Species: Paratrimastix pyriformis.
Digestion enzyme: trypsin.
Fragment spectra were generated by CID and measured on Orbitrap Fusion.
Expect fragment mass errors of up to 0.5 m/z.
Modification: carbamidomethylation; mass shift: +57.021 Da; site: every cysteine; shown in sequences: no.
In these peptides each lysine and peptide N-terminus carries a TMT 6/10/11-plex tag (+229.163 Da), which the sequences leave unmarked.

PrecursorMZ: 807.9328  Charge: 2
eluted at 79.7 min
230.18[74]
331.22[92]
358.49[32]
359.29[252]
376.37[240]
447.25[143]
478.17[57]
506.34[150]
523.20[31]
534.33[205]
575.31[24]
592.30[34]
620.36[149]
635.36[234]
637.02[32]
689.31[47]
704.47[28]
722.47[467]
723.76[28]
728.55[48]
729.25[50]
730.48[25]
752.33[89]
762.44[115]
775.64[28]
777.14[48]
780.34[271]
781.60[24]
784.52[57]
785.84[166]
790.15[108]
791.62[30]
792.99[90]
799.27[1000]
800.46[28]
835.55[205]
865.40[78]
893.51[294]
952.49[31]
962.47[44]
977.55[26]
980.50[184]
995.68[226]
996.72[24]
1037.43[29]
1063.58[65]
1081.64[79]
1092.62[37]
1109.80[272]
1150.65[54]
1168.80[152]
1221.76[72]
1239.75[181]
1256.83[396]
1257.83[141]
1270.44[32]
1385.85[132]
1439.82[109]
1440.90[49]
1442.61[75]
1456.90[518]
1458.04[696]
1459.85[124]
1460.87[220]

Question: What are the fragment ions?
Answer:
- 376.37: y1 +K
- 447.25: y2 +A
- 534.33: y3 +S
- 635.36: y4 +T
- 722.47: y5 +S
- 835.55: y6 +L
- 995.68: y7 +C
- 1109.80: y8 +N
- 1256.83: y9 +F
- 359.29: b1 +E
- 506.34: b2 +F
- 620.36: b3 +N
- 780.34: b4 +C
- 893.51: b5 +L
- 980.50: b6 +S
- 1081.64: b7 +T
- 1168.80: b8 +S
- 1239.75: b9 +A
- 704.47: y5-H2O
- 977.55: y7-H2O
- 1092.62: y8-NH3
- 762.44: b4-H2O
- 962.47: b6-H2O
- 1063.58: b7-H2O
- 1150.65: b8-H2O
- 1221.76: b9-H2O
- 331.22: a1
- 478.17: a2
- 592.30: a3
- 752.33: a4
- 952.49: a6
- 799.27: precursor-H2O^2+
- 996.72: y7 13C
- 1257.83: y9 13C

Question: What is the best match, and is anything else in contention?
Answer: EFNCLSTSAK
Posterior probability: 99%